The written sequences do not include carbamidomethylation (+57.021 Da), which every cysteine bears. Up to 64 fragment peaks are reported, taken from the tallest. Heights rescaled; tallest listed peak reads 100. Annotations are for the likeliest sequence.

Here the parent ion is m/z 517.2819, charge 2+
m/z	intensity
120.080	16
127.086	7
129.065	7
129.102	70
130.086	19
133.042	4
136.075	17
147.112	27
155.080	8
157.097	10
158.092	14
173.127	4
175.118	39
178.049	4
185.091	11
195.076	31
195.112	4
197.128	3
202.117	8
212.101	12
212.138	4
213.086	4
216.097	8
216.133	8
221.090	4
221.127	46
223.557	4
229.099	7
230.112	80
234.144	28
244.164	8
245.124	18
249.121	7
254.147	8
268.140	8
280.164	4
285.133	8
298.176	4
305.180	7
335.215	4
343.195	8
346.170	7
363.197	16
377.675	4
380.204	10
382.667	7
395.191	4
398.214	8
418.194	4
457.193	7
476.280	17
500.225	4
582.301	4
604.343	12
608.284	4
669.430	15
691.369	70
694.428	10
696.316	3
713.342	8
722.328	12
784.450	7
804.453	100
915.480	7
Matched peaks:
175.118,y1 +R
363.197,y3 +ST
476.280,y4 +L
604.343,y5 +Q
691.369,y6 +S
804.453,y7 +L
230.112,b2 +TQ
343.195,b3 +L
158.092,y1-NH3
346.170,y3-NH3
915.480,y8-NH3
212.101,b2-H2O
213.086,b2-NH3
202.117,a2
216.097,int SQ
Sequence: TQLSQLSTR
Probability: 99%
Other contenders: -
Precursor error: -6.9 ppm | Share of listed intensity explained: 43% | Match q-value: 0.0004 | Neutral mass: 1032.549 Da | Order not fixed by the main ion series: T1-Q2, S7-T8

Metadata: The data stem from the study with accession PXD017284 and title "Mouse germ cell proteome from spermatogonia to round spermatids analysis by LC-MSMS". Sample organism: Mus musculus. The sample: material: male germ cells; fraction: fraction 3. Peptides were produced with trypsin as the protease. Instrument: Q Exactive HF; fragmentation: HCD.